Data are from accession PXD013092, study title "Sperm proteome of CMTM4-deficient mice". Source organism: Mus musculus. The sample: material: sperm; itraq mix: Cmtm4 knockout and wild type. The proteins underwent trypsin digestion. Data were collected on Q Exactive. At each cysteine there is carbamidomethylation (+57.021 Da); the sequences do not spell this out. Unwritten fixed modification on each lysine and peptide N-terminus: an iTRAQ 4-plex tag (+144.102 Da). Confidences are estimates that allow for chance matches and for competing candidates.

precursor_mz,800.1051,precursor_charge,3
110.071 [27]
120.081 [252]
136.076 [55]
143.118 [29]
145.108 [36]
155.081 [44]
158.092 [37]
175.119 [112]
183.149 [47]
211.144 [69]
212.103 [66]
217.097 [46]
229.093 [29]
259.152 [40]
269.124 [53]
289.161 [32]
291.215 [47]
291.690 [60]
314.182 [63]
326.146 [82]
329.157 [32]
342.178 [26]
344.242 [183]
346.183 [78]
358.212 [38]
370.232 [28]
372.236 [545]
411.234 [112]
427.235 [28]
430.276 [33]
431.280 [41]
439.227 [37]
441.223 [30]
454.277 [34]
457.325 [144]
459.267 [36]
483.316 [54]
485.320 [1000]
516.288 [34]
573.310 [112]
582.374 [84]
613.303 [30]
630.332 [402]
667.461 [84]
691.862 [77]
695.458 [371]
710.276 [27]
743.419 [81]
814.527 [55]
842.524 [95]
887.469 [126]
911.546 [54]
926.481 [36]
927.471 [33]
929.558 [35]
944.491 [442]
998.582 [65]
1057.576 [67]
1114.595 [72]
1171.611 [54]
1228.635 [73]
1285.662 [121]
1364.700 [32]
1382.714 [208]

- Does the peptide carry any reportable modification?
  No, nothing to report.

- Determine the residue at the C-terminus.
  Residue: arginine (R).

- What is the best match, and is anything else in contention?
  GGLLPLFSSPGGGGLGSGLGGGLGGGR (confidence 0.99)

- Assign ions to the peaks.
  175.119,y1
289.161,y3
346.183,y4
459.267,y5
516.288,y6
573.310,y7
630.332,y8
743.419,y9
887.469,y11
944.491,y12
1057.576,y13
1114.595,y14
1171.611,y15
1228.635,y16
1285.662,y17
1382.714,y18
691.862,y18 2+
259.152,b2
372.236,b3
485.320,b4
582.374,b5
695.458,b6
842.524,b7
929.558,b8
158.092,y1-NH3
329.157,y4-NH3
613.303,y8-NH3
926.481,y12-H2O
927.471,y12-NH3
1364.700,y18-H2O
911.546,b8-H2O
998.582,b9-H2O
344.242,a3
457.325,a4
667.461,a6
814.527,a7
155.081,int(PG)
183.149,int(LP-CO)
211.144,int(LP)
212.103,int(PGG)
229.093,int(GGGG)
269.124,int(PGGG)
326.146,int(PGGGG)
358.212,int(PLF)
439.227,int(PGGGGL)
120.081,F immonium
145.108,intact tag

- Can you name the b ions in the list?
  b2, b3, b4, b5, b6, b7 and b8.

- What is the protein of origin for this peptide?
  Mannosyl-oligosaccharide 1,2-alpha-mannosidase IA (Man1a1, P45700), residues 4 to 30 (not unique: other genes encoding it, 1).

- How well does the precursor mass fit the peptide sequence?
  m/z (calc) = 800.1035; error = +2.0 ppm.

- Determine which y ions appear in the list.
  y1, y3, y4, y5, y6, y7, y8, y9, y11, y12, y13, y14, y15, y16, y17 and y18.